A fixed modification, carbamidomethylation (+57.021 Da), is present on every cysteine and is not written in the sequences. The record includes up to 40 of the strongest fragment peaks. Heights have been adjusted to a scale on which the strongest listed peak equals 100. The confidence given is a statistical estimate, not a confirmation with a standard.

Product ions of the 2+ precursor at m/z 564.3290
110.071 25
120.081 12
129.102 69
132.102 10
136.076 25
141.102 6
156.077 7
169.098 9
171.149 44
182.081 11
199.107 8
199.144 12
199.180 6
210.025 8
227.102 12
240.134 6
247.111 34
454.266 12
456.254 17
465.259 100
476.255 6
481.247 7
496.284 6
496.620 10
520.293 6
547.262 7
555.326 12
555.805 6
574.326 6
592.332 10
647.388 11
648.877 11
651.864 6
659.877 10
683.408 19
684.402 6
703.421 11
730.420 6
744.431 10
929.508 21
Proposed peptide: VVPEKVKTPM
ID confidence: 0.70
Annotated peaks:
247.111,y2 +PM
476.255,y4 +KT
703.421,y6 +KV
929.508,y8 +PE
465.259,y8++
199.144,b2 +VV
456.254,y8-H2O++
171.149,a2
555.326,precursor-H2O++
199.107,internal TP
227.102,internal PE
454.266,internal VPEK
683.408,internal PEKVKT

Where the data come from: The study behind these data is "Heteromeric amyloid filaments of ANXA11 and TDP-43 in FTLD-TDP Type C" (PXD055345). Biological source: Homo sapiens. Sample details: material: prefrontal cortex, sarkosyl-insoluble filament extract; clinical group: FTLD-TDP type C; extract: sarkosyl-insoluble, chymotrypsin digest; fraction: 3. The proteins underwent chymotrypsin digestion. How were the spectra acquired? On Q Exactive Plus, using HCD.